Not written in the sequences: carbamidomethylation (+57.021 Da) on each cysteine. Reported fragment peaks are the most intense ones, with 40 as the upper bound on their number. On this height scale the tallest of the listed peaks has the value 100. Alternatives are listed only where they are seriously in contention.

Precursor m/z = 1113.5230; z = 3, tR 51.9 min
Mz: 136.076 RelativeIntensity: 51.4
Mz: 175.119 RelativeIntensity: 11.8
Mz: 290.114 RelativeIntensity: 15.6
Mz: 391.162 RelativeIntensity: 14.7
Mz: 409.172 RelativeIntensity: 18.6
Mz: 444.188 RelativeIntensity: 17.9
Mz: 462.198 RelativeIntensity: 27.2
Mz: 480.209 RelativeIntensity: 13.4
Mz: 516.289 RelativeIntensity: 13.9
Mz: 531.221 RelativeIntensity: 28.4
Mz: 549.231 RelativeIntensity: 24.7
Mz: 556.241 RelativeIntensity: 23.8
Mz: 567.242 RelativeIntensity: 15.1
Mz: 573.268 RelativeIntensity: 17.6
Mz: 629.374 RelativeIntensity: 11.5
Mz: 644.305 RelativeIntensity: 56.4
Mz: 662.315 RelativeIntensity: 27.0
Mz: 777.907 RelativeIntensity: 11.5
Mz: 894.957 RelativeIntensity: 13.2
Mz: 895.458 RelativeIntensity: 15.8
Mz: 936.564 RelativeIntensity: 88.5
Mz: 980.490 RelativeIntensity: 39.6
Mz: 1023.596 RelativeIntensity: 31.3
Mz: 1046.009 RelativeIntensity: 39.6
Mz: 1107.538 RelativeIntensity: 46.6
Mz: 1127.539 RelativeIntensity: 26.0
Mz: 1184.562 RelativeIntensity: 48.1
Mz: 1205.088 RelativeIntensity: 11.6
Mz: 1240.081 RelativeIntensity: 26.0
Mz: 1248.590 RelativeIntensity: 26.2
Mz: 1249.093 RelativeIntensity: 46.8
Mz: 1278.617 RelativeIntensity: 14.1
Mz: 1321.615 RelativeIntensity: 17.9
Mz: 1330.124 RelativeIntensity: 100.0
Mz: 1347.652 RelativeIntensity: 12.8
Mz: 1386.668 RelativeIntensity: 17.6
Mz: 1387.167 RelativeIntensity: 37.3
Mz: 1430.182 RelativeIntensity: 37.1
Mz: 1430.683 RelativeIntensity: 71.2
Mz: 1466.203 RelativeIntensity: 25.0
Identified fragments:
175.119 → y1 +R
516.289 → y4 +QVN
629.374 → y5 +L
936.564 → y8 +PPL
1023.596 → y9 +S
777.907 → y14++
894.957 → y16++ +SF
980.490 → y18++ +GN
1046.009 → y19++ +M
1127.539 → y20++ +Y
1184.562 → y21++ +N
1248.590 → y22++ +Q
1330.124 → y23++ +Y
1386.668 → y24++ +I
1430.182 → y25++ +S
409.172 → b4
480.209 → b5 +A
567.242 → b6 +S
1240.081 → y22-NH3++
1321.615 → y23-NH3++
290.114 → b3-H2O
391.162 → b4-H2O
462.198 → b5-H2O
549.231 → b6-H2O
662.315 → b7-H2O
136.076 → imm Y
895.458 → y16++ isotope
1249.093 → y22++ isotope
1387.167 → y24++ isotope
1430.683 → y25++ isotope
Potential peptides: {"GSYTASIYQNYMGNSFSGYSHSPPLLQVNR": "high"}
Calculated mass: 3337.5462 Da | Matched intensity: 79% | Bonds covered: 16 of 29 | Protein match: Nuclear factor interleukin-3-regulated protein (NFIL3, Q16649) | Residues: 237-266 | Residues the ladder does not order: G1-T4, G13-N14, S15-F16, S17-H21, P23-L25, Q27-N29

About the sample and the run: Biological source: Homo sapiens. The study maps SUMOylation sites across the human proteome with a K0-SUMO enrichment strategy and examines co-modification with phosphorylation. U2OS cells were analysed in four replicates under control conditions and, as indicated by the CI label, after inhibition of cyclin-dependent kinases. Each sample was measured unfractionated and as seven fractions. Sample details: strain: U2OS; material: cells; extract: SUMO-modified peptides enriched; method: Q Exactive HF, fractionated; fraction: fraction 6. Protease for the digest: trypsin. Method used for fragmentation: HCD.